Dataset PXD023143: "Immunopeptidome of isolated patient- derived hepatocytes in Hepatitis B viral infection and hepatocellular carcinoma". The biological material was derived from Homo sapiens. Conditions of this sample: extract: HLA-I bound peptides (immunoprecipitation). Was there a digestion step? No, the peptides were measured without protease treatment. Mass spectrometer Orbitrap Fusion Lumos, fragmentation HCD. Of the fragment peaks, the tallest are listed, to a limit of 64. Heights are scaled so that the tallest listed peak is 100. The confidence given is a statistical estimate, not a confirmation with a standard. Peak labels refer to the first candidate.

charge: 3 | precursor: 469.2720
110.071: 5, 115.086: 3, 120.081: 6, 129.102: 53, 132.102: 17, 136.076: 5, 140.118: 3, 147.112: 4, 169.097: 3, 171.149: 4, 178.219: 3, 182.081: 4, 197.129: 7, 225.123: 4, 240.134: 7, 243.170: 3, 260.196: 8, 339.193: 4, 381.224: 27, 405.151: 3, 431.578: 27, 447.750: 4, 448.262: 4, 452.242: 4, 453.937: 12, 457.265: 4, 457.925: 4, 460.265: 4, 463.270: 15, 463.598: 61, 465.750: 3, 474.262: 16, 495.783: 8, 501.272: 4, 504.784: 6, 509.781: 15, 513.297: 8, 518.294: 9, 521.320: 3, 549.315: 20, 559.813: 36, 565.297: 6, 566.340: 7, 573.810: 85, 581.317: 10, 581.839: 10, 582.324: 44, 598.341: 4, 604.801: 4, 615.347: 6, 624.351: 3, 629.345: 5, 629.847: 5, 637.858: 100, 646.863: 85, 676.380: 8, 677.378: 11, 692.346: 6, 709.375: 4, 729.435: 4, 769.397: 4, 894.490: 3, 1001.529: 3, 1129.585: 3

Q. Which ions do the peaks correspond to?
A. y(1) +L = 132.102, y(2) +K = 260.196, y(6) = 729.435, y(9)²⁺ +PAQ = 513.297, b(2) +(pyro)-QL = 225.123, b(3) +R = 381.224, b(5) +PA = 549.315, b(6) +Q = 677.378, b(6)²⁺ = 339.193, b(8)²⁺ +NR = 474.262, b(9)²⁺ +A = 509.781, b(10)²⁺ +Q = 573.810, b(11)²⁺ +K = 637.858, y(2)-NH3 = 243.170, y(9)-NH3²⁺ = 504.784, b(4)-H2O = 460.265, b(8)-NH3²⁺ = 465.750, b(9)-NH3 = 1001.529, b(9)-NH3²⁺ = 501.272, b(10)-NH3 = 1129.585, b(10)-NH3²⁺ = 565.297, b(11)-NH3²⁺ = 629.345, a(2) = 197.129, a(5) = 521.320, precursor-H2O³⁺ = 463.270, precursor-NH3³⁺ = 463.598, internal PA = 169.097, b(11)-NH3²⁺ isotope = 629.847

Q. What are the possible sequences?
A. (pyro)-QLRPAQNRAQKL (prob. 99%)

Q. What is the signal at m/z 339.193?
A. m/z 339.193 is labelled b(6)²⁺, which refers to the first 6 residues (QLRPAQ), charge 2+.

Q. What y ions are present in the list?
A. y1, y2, y6 and y9.

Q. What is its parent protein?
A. Pyruvate carboxylase, mitochondrial (PC, P11498), residues 489 to 500.

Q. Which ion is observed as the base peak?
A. You are looking at b(11)²⁺ at m/z 637.858, which corresponds to the first 11 residues (QLRPAQNRAQK), charge 2+.